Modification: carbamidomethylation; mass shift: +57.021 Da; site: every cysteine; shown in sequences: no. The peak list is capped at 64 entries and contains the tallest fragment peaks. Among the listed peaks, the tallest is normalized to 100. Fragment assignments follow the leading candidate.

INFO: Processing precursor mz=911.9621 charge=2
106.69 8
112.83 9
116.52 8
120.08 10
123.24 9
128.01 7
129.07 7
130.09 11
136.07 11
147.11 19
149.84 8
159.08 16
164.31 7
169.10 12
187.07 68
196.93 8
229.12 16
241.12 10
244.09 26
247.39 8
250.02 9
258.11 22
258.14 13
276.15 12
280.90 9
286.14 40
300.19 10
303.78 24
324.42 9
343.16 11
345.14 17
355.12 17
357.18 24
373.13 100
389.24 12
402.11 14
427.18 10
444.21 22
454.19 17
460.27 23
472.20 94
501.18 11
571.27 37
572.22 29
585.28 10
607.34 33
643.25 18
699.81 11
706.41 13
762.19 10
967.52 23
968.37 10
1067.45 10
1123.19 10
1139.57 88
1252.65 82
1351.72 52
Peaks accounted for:
147.11: y1 +K
276.15: y2 +E
389.24: y3 +L
460.27: y4 +A
607.34: y5 +F
706.41: y6 +V
967.52: y9 +GGF
1139.57: y11 +GD
1252.65: y12 +I
1351.72: y13 +V
187.07: b2 +DA
244.09: b3 +G
373.13: b4 +E
472.20: b5 +V
571.27: b6 +V
130.09: y1-NH3
258.14: y2-H2O
355.12: b4-H2O
454.19: b5-H2O
159.08: a2
345.14: a4
444.21: a5
129.07: internal AG
229.12: internal EV
258.11: internal AGE
286.14: internal GEV
343.16: internal IGDG
357.18: internal AGEV
120.08: imm(F)
Plausible peptides:
#1 DAGEVVIGDGGFVFALEK (0.99)
PTMs: none
Precursor error: -2.9 ppm
Cleavages seen: 13 of 17
Source protein: Betaine--homocysteine S-methyltransferase 1-like (LOC116294619, A0A6P8HSE7)
Position in protein: 12-29
Precursor neutral mass: 1821.910 Da
Termini: one end was not made by the enzyme

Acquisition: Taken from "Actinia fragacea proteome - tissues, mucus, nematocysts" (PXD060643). Organism(s): Actinia fragacea. Digestion protease: trypsin. Recorded with HCD fragmentation (instrument: Q Exactive HF).